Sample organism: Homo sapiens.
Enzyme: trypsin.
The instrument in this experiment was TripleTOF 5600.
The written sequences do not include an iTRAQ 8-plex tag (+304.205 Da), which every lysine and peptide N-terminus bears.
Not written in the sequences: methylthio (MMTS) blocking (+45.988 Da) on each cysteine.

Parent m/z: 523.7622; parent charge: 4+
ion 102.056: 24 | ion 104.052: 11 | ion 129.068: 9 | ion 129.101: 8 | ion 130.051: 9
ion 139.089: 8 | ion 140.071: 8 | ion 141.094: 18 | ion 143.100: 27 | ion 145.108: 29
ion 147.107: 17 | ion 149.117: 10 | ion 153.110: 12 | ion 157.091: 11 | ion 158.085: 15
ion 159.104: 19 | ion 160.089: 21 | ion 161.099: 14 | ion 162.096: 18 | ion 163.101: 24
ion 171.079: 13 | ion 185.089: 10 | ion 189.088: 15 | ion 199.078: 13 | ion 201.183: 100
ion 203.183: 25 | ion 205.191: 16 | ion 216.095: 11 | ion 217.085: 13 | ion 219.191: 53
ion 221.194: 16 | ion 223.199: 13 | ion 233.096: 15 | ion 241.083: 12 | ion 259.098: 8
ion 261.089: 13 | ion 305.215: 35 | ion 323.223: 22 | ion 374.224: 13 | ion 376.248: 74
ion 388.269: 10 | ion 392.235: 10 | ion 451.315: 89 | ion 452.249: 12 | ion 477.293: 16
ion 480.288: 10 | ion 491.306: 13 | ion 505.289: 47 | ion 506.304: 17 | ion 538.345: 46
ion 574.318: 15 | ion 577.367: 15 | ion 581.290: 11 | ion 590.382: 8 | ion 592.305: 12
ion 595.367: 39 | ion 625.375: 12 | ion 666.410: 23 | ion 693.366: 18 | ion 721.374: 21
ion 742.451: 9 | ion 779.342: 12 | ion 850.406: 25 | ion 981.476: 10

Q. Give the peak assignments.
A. 102.056: immonium E, 104.052: immonium M, 216.095: internal AGS, 376.248: b1, 451.315: y1, 477.293: a2, 505.289: b2, 538.345: y2, 574.318: b3-H2O, 595.367: y3, 666.410: y4, 850.406: b5

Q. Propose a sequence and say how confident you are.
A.
1. AESEEMETSQAGSK	confident, 99%

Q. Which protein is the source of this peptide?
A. Heat shock 70 kDa protein 4 (HSPA4, P34932), residues 544 to 557.